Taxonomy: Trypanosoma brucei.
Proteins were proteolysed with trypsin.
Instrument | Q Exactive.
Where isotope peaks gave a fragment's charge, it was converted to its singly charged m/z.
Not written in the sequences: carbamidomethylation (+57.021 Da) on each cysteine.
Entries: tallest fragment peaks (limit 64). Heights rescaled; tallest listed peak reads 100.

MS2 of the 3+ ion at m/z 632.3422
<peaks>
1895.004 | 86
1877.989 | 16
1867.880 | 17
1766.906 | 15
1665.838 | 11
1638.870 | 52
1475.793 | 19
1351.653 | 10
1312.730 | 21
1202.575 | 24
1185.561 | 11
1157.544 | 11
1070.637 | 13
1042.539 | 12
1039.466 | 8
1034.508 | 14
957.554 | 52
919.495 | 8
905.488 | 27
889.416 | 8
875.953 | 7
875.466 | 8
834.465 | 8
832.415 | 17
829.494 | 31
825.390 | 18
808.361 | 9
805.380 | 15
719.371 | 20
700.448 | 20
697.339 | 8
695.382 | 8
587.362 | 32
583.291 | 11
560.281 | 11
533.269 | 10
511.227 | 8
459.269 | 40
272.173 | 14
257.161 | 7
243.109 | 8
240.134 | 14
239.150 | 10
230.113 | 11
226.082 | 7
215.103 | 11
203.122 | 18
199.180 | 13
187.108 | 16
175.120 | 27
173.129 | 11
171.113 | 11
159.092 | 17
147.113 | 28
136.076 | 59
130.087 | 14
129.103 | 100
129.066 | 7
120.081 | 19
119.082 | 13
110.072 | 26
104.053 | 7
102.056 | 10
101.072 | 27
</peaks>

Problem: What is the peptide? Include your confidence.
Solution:
- KQYYNQIQELKGNIR: very high

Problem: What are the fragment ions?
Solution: 101.072 (imm Q); 102.056 (imm E); 120.081 (b2-H2O++); 136.076 (imm Y); 175.120 (y1); 239.150 (b2-H2O); 240.134 (b2-NH3); 257.161 (b2); 459.269 (y4); 583.291 (b4); 587.362 (y5); 697.339 (b5); 700.448 (y6); 808.361 (b6-NH3); 825.390 (b6); 829.494 (y7); 875.466 (y14-NH3++); 957.554 (y8); 1070.637 (y9); 1312.730 (y11); 1475.793 (y12); 1638.870 (y13); 1766.906 (y14)

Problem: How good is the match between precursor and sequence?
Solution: m/z calculated: 632.3426. Resulting error: -0.7 ppm.